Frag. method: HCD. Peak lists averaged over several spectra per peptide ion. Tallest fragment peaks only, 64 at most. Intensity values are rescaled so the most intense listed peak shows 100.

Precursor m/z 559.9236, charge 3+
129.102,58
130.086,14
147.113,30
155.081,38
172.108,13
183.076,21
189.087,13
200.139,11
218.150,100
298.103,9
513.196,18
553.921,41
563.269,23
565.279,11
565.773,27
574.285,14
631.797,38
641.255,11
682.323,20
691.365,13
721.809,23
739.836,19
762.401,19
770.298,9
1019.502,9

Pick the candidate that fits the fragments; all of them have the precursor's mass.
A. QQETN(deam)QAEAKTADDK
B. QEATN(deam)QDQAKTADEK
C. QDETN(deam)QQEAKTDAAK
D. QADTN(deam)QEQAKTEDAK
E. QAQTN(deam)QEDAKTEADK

QADTN(deam)QEQAKTEDAK, labeled D. A count of matched b and y ions gives 3 for A, 4 for B, 2 for C, 10 for D and 5 for E.

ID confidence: 0.99
What each peak is: 129.102 = y1-H2O | 130.086 = y1-NH3 | 147.113 = y1 | 172.108 = a2 | 183.076 = b2-NH3 | 200.139 = y2-H2O | 218.150 = y2 | 298.103 = b3-NH3 | 513.196 = b5-H2O | 553.921 = parent-H2O^3 | 563.269 = y5 | 565.279 = y10-H2O^2 | 565.773 = y10-NH3^2 | 574.285 = y10^2 | 631.797 = y11^2 | 641.255 = b6-H2O | 682.323 = y12^2 | 691.365 = y6 | 721.809 = b13-H2O^2 | 739.836 = y13^2 | 762.401 = y7 | 770.298 = b7-H2O | 1019.502 = y9